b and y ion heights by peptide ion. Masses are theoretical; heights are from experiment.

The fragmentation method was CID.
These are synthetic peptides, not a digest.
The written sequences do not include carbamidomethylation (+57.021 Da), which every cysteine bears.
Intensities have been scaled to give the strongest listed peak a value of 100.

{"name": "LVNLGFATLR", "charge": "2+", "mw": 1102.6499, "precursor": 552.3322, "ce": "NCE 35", "peaks": [[175.119, 3, "y1"], [213.160, 13, "b2"], [288.203, 7, "y2"], [327.203, 23, "b3"], [389.235, 15, "y7^2+"], [389.251, 15, "y3"], [440.287, 35, "b4"], [446.256, 18, "y8^2+"], [460.288, 25, "y4"], [495.790, 3, "y9^2+"], [497.308, 13, "b5"], [607.356, 28, "y5"], [644.377, 12, "b6"], [664.378, 100, "y6"], [715.414, 6, "b7"], [777.462, 17, "y7"], [816.461, 3, "b8"], [891.505, 68, "y8"], [929.545, 3, "b9"], [990.573, 1, "y9"]]}

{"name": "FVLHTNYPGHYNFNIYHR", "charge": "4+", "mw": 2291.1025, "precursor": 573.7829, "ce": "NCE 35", "peaks": [[175.119, 5, "y1"], [238.124, 7, "y3^2+"], [247.144, 19, "b2"], [249.147, 1, "b4^2+"], [294.666, 6, "y4^2+"], [312.178, 20, "y2"], [351.688, 3, "y5^2+"], [356.692, 3, "b6^2+"], [360.228, 3, "b3"], [376.186, 2, "y8^3+"], [389.530, 2, "b10^3+"], [421.872, 5, "y9^3+"], [425.222, 6, "y6^2+"], [438.224, 8, "b7^2+"], [473.230, 21, "y11^3+"], [475.241, 95, "y3"], [482.243, 4, "y7^2+"], [497.287, 6, "b4"], [515.261, 8, "b9^2+"], [527.585, 4, "y12^3+"], [563.775, 17, "y8^2+"], [565.599, 48, "y13^3+"], [568.935, 1, "b14^3+"], [588.325, 26, "y4"], [598.335, 5, "b5"], [599.281, 15, "y14^3+"], [606.630, 2, "b15^3+"], [632.305, 12, "y9^2+"], [644.968, 55, "y15^3+"], [660.815, 7, "y10^2+"], [665.322, 14, "b11^2+"], [682.662, 61, "y16^3+"], [702.368, 12, "y5"], [706.671, 6, "b17^3+"], [709.342, 59, "y11^2+"], [712.378, 9, "b6"], [715.685, 11, "y17^3+"], [722.344, 29, "b12^2+"], [790.873, 4, "y12^2+"], [795.878, 41, "b13^2+"], [847.895, 4, "y13^2+"], [849.437, 2, "y6"], [852.900, 100, "b14^2+"], [875.441, 13, "b7"], [898.419, 18, "y14^2+"], [909.442, 22, "b15^2+"], [963.480, 3, "y7"], [966.948, 1, "y15^2+"], [972.494, 1, "b8"], [990.973, 2, "b16^2+"], [1023.490, 1, "y16^2+"], [1029.515, 2, "b9"], [1059.503, 1, "b17^2+"], [1073.024, 1, "y17^2+"], [1126.543, 2, "y8"], [1166.574, 1, "b10"], [1320.623, 1, "y10"], [1329.637, 1, "b11"], [1443.680, 1, "b12"]]}

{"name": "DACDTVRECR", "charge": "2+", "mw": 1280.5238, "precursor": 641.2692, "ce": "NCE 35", "peaks": [[187.071, 1, "b2"], [335.150, 24, "y2"], [347.102, 1, "b3"], [360.185, 1, "y5^2+"], [410.708, 37, "y6^2+"], [462.129, 1, "b4"], [464.192, 4, "y3"], [468.222, 2, "y7^2+"], [474.198, 1, "b8^2+"], [548.237, 4, "y8^2+"], [554.213, 1, "b9^2+"], [563.177, 2, "b5"], [583.756, 100, "y9^2+"], [620.293, 3, "y4"], [662.245, 1, "b6"], [719.362, 1, "y5"], [818.346, 3, "b7"], [820.409, 1, "y6"], [935.436, 1, "y7"], [947.389, 25, "b8"], [1095.467, 1, "y8"], [1107.419, 3, "b9"]]}

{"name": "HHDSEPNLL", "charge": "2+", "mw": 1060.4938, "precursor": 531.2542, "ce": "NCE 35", "peaks": [[239.096, 1, "b4^2+"], [245.186, 7, "y2"], [275.125, 4, "b2"], [303.617, 1, "b5^2+"], [352.143, 2, "b6^2+"], [359.229, 1, "y3"], [390.152, 2, "b3"], [409.165, 100, "b7^2+"], [456.282, 46, "y4"], [462.725, 1, "y8^2+"], [465.707, 68, "b8^2+"], [477.184, 3, "b4"], [585.324, 1, "y5"], [606.227, 59, "b5"], [672.356, 1, "y6"], [703.279, 2, "b6"], [787.383, 1, "y7"], [817.322, 37, "b7"], [924.442, 1, "y8"], [930.406, 6, "b8"]]}